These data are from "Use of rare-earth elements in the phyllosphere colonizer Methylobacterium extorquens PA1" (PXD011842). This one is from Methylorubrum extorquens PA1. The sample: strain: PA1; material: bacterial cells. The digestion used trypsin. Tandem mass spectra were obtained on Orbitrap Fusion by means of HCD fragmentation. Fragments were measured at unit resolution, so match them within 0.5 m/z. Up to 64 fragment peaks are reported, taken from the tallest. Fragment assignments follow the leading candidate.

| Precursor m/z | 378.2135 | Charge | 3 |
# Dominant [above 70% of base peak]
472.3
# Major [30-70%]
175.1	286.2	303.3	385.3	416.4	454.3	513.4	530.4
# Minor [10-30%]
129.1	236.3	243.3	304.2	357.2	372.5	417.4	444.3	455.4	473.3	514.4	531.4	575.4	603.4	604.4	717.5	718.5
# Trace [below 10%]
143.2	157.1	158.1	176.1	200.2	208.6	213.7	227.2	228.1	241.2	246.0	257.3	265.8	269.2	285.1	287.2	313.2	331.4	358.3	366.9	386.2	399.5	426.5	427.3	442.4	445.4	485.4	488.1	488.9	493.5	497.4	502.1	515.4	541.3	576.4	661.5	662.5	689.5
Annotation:
  175.1 y1 +R
  303.3 y2 +K
  416.4 y3 +I
  530.4 y4 +N
  265.8 y4 2+
  661.5 y5 +M
  331.4 y5 2+
  286.2 b2 +RE
  385.3 b3 +V
  472.3 b4 +S
  603.4 b5 +M
  717.5 b6 +N
  157.1 y1-H2O
  454.3 b4-H2O
  129.1 a1
  357.2 a3
  372.5 precursor-H2O 3+
  386.2 b3 M+1
  417.4 y3 M+1
  455.4 b4-H2O M+1
  473.3 b4 M+1
  531.4 y4 M+1
  604.4 b5 M+1
  718.5 b6 M+1
Proposed peptides:
1. REVSMNIKR (99%)
Calculated mass: 1131.6183 Da | Error: +0.4 ppm | Cleavages seen: 7 of 8 | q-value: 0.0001 | Source protein: Small ribosomal subunit protein uS13 (rpsM, A9W4R8) | Location: 72-80 | Observed mass: 1131.619 Da | Order taken from the database: R1-E2